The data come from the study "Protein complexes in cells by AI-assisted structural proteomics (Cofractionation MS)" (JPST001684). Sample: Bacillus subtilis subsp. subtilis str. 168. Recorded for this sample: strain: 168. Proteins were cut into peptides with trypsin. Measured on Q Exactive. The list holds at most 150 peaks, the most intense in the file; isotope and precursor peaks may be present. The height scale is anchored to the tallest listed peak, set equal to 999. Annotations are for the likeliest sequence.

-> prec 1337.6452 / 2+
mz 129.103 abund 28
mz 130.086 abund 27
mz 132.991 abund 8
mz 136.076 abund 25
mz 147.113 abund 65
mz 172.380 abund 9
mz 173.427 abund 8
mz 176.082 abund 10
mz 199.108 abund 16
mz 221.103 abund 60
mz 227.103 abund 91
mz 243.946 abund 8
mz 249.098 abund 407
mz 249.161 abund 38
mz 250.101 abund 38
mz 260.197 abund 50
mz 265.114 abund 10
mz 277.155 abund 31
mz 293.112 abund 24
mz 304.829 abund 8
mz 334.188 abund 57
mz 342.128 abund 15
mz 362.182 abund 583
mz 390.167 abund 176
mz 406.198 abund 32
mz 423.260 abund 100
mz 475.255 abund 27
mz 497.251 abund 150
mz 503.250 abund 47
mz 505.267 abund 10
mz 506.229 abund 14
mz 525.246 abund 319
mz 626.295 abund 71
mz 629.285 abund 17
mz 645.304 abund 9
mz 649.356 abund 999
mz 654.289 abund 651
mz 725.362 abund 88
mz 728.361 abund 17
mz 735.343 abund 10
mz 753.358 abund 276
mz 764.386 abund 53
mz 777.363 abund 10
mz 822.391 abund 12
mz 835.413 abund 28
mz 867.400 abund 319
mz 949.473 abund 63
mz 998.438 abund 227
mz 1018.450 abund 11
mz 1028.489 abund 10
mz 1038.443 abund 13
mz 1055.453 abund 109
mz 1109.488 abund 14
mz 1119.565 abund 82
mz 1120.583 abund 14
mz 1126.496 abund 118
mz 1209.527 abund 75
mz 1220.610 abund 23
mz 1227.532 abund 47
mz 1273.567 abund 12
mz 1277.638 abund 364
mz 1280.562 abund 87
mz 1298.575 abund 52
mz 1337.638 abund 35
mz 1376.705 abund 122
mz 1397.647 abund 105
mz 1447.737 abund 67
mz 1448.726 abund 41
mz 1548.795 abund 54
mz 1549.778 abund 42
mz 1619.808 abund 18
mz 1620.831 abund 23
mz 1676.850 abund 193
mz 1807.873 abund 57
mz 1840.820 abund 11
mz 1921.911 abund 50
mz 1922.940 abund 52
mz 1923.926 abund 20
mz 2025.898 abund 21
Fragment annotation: y1 +K (147.113), y2 +I (260.197), y3 +Y (423.260), y5 +PE (649.356), y6 +D (764.386), y7 +A (835.413), y8 +N (949.473), y10 +GL (1119.565), y11 +T (1220.610), y12 +G (1277.638), y13 +V (1376.705), y14 +A (1447.737), y15 +T (1548.795), y16 +A (1619.808), y17 +G (1676.850), y18 +M (1807.873), y19 +N (1921.911), b2 +(-17.03)-QH (249.098), b3 +L (362.182), b4 +Y (525.246), b5 +E (654.289), b6 +V (753.358), b7 +N (867.400), b8 +M (998.438), b9 +G (1055.453), b10 +A (1126.496), b11 +T (1227.532), b12 +A (1298.575), b13 +V (1397.647), y1-H2O (129.103), y1-NH3 (130.086), b6-H2O (735.343), b9-NH3 (1038.443), b10-NH3 (1109.488), b11-H2O (1209.527), b12-H2O (1280.562), a2 (221.103), a3 (334.188), a4 (497.251), a5 (626.295), a6 (725.362), prec++ (1337.638), PE-CO internal (199.108), PE internal (227.103), LY-CO internal (249.161), LY internal (277.155), YE internal (293.112), DPE internal (342.128), PEY internal (390.167), LYE internal (406.198), PEYI internal (503.250), LYEV internal (505.267), Imm-Y (136.076), b2 13C (250.101)
Top hit: (-17.03)-QHLYEVNMGATAVGTGLNADPEYIK (0.99)
Modified residues: cyclisation to pyroglutamate on the N-terminus | Theoretical neutral mass: 2673.2745 Da | Precursor error: +0.5 ppm | Bonds covered: 21 of 24 | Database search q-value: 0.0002 | Source protein: Aspartate ammonia-lyase (ansB, P26899) | Position in protein: 223-247 | Measured neutral mass: 2673.276 Da | Order taken from the database: Q1-H2, G16-L17, P21-E22